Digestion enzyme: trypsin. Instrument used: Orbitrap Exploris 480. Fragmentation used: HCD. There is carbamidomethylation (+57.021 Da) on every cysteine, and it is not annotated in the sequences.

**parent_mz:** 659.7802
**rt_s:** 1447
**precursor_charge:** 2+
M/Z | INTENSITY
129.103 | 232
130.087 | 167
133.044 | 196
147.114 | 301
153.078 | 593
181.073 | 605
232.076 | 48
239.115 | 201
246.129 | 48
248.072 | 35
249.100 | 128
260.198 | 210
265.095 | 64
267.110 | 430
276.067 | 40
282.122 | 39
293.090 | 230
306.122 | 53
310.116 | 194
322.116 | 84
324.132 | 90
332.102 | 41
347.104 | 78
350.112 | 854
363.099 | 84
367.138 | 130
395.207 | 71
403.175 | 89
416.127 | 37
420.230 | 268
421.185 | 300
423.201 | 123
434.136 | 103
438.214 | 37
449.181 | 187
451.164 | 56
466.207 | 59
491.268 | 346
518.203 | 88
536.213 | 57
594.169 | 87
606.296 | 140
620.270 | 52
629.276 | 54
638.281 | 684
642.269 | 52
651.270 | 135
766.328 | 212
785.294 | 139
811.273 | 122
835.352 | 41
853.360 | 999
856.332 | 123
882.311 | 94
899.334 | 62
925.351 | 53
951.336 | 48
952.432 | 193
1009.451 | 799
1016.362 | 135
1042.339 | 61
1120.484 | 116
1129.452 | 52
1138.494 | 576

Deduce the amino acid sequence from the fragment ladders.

The 2+ precursor ion, m/z 659.7802, has neutral mass 1317.546 Da.

y series from the C-terminal end, starting value H2O + H+ (19.018):
y1 147.114: +128.096 = K
y2 260.198: +113.084 = L/I
y3 420.230: +160.032 = C(+57.02)
y4 491.268: +71.038 = A
y5 606.296: +115.028 = D
y6 766.328: +160.032 = C(+57.02)
y7 853.360: +87.032 = S
y8 952.432: +99.072 = V
y9 1009.451: +57.019 = G
y10 1138.494: +129.043 = E
From the last y ion up to MH+: 180.06 = H with the terminal +43.01

b ladder from the N-terminus, baseline proton = 1.007:
b1 181.073: +180.066 = H with the terminal +43.01
b2 310.116: +129.043 = E
b3 367.138: +57.022 = G
b4 466.207: +99.069 = V
b ion 899.334: +433.127 = residues not identified by this step
Step from the last b ion to MH+ less water: 401.21 = residues not identified by this step

The peptide assignment is (carb)-HEGVSCDACLK, for which the calculated mass is 1317.544 Da. Note that the steps do not separate L from I.

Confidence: fairly high
Interpreted peaks: {"y1-H2O": 129.103, "y1-NH3": 130.087, "imm. C(cam)": 133.044, "y1": 147.114, "a1": 153.078, "b1": 181.073, "int. AC": 232.076, "int. SC": 248.072, "y2": 260.198, "int. CD": 276.067, "a2": 282.122, "b2": 310.116, "int. CDA": 347.104, "int. SCD": 363.099, "b3": 367.138, "y3": 420.230, "int. SCDA": 434.136, "a4": 438.214, "b4": 466.207, "y4": 491.268, "y5": 606.296, "precursor-NH3²⁺": 651.270, "y6": 766.328, "y7-H2O": 835.352, "y7": 853.360, "b8": 899.334, "y8": 952.432, "y9": 1009.451, "y10-H2O": 1120.484, "y10": 1138.494}